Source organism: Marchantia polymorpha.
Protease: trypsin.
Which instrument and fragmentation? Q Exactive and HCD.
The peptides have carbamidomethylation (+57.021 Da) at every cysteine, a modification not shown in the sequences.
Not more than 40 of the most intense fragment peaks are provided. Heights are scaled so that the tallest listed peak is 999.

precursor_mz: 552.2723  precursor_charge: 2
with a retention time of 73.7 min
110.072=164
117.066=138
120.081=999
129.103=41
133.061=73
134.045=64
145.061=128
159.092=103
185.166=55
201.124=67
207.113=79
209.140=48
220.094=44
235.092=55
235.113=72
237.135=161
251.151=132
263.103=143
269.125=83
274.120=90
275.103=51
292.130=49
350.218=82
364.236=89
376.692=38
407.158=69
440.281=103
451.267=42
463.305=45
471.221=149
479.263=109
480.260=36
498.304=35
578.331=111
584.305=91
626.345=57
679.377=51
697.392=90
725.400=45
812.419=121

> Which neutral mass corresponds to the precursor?
1102.530 Da = 2 × (m/z − 1.00728).

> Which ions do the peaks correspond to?
134.05 y1
235.09 y2
471.22 y4
584.31 y5
697.39 y6
812.42 y7
145.06 b2
292.13 b3
407.16 b4
679.38 y6-H2O
274.12 b3-H2O
376.69 b7-H2O++
117.07 a2
201.12 int VT
209.14 int HV-CO
237.14 int HV
251.15 int IH
263.10 int FD
350.22 int IHV
364.24 int IIH
451.27 int IHVT
463.31 int IIHV
479.26 int DIIH
110.07 H immonium
120.08 F immonium

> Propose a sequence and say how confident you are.
GSFDIIHVTD
Estimated confidence: 0.99